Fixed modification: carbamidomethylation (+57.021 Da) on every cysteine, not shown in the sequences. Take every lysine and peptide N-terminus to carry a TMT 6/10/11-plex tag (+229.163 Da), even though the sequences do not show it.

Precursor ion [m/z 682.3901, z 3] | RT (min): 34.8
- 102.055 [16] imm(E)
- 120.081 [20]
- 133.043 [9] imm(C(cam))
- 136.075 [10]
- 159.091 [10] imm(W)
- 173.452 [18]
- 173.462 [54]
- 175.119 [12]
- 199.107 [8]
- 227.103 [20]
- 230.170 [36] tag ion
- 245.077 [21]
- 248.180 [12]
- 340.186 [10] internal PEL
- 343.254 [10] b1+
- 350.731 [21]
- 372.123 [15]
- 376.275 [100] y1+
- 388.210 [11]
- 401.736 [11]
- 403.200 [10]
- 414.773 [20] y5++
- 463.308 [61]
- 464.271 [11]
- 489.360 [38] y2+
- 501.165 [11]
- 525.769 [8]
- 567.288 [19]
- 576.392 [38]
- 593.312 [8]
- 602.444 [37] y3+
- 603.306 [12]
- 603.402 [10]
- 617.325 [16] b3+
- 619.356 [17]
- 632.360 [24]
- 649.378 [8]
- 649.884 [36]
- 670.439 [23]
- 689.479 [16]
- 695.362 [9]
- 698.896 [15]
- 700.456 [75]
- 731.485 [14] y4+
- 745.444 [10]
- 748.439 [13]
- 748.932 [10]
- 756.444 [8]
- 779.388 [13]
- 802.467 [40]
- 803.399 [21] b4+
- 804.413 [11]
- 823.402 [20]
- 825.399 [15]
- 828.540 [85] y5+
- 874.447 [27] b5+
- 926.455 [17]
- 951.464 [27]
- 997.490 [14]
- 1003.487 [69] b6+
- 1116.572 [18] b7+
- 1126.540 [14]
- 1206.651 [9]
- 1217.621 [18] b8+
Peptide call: LCNWAELTPELLK
Match probability: 99%
Mods: only the fixed ones | Monoisotopic mass: 2044.1433 Da | Cleavages seen: 11 of 12 | Protein match: Ropporin-1B (ROPN1B, Q9BZX4) | Precursor neutral mass: 2044.148 Da | Termini: one end was not made by the enzyme | Order not fixed by the main ion series: C2-N3

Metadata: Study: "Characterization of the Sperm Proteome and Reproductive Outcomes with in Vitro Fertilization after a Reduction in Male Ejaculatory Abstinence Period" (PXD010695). Sample species: Homo sapiens. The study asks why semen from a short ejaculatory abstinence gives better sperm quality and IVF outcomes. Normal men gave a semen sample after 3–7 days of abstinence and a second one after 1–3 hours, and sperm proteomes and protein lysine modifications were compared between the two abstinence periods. Conditions of this sample: material: sperm from semen; clinical group: normal. Digest: trypsin. MS instrument: Orbitrap Fusion | fragmentation: HCD.